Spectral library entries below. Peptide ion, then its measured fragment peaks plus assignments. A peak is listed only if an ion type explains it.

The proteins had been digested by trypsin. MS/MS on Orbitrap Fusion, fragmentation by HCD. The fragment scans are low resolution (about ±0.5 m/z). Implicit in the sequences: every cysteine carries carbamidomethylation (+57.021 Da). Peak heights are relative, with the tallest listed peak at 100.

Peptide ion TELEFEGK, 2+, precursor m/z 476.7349
129.13 6 y1-H2O
147.15 4 y1
203.13 91 a2
213.08 5 b2-H2O
231.04 64 b2
315.18 11 y3-H2O
326.22 3 b3-H2O
333.14 15 y3
344.14 5 b3
473.20 3 b4
480.26 35 y4
481.21 10 y4 isotope
591.28 10 y5-H2O
609.29 32 y5
610.33 13 y5 isotope
704.38 2 y6-H2O
722.43 100 y6
723.42 46 y6 isotope
833.45 6 y7-H2O
851.42 13 y7
852.42 7 y7 isotope
Confidence: 0.99